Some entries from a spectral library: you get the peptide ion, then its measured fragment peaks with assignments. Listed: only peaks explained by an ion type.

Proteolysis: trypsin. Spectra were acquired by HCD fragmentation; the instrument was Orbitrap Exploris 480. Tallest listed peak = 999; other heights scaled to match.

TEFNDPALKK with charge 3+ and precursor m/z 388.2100
101.108 65 K immonium
102.055 330 E immonium
120.081 964 F immonium
129.103 999 y1-H2O
130.087 134 y1-NH3
147.113 229 y1
203.103 524 a2
213.088 75 b2-H2O
231.096 319 b2
275.209 109 y2
278.695 400 y5^2
282.181 59 int(PAL)
377.147 168 int(FND)
459.330 116 y4
466.766 201 y8^2
522.282 88 y9-H2O^2
556.383 451 y5
607.238 57 b5
671.410 181 y6
768.431 54 y7-NH3
785.452 149 y7
Probability: 99%

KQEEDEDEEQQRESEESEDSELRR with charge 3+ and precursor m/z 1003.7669
102.055 84 E immonium
175.119 181 y1
330.694 76 y5^2
360.105 40 int(DED)
496.245 41 y8^2
515.253 66 b4
560.767 29 y9^2
630.274 151 b5
660.378 152 y5
668.807 32 y11^2
759.325 99 b6
775.408 32 y6
874.339 129 b7
939.433 42 y15^2
961.070 78 y23^3
995.444 42 y16-NH3^2
997.770 416 parent-H2O^3
998.098 999 parent-NH3^3
1059.457 32 y17-H2O^2
1068.458 215 y17^2
1132.439 78 b9
1175.465 151 b19^2
1181.509 32 y19-H2O^2
1239.521 30 y20-NH3^2
1248.034 42 y20^2
1368.567 41 y22-NH3^2
1377.061 55 y22^2
1418.098 82 b23^2
1432.578 30 y23-NH3^2
Probability: 99%

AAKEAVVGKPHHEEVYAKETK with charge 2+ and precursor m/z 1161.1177
129.103 202 y1-H2O
200.141 53 int(AK)
271.178 43 b3
359.193 60 y3-H2O
377.205 126 y3
400.221 126 b4
428.251 96 int(KEAV)
471.253 171 b5
505.297 217 y4
542.335 62 a6
570.326 481 b6
576.337 162 y5
641.401 61 a7
669.394 656 b7
726.418 170 b8
739.403 192 y6
791.921 59 b15^2
838.474 75 y7
854.511 719 b9
873.451 84 b16^2
908.976 79 b17^2
909.474 110 b17^2 13C
961.504 135 y17^2
967.513 131 y8
973.018 339 b18^2
1026.043 78 y18^2
1028.537 233 b19-H2O^2
1037.547 471 b19^2
1079.058 130 b20-H2O^2
1088.074 330 b20^2
1088.576 520 b20^2 13C
1090.085 76 y19^2
1096.547 75 y9
1152.114 570 parent-H2O^2
1152.614 907 parent-NH3^2
1225.685 89 b12
1233.599 155 y10
1354.728 72 b13
1449.724 71 y12-H2O
1450.679 41 y12-NH3
1467.725 999 y12
1582.820 131 b15
1595.811 75 y13
1652.845 413 y14
1745.919 111 b16
1746.914 142 b16 13C
1751.920 275 y15
1816.941 91 b17
1817.932 139 b17 13C
1850.963 54 y16
1945.029 92 b18
Probability: 99%

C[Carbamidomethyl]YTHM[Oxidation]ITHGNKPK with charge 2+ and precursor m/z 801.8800
110.071 40 H immonium
129.102 93 y1-H2O
226.153 60 y2-H2O
244.165 296 y2
296.105 91 a2
324.099 40 b2
372.262 38 y3
425.148 50 b3
543.327 55 y5
562.204 41 b4
589.803 62 y10^2
608.328 65 y11-CH4SO^2
640.330 100 y11^2
671.786 73 b11-NH3^2
709.235 32 b5
769.878 999 parent-CH4SO^2
792.873 169 parent-H2O^2
793.368 252 parent-NH3^2
894.511 69 y8
923.373 48 b7
1041.555 40 y9
1295.591 96 b11-CH4SO
1359.589 95 b11
Probability: 99%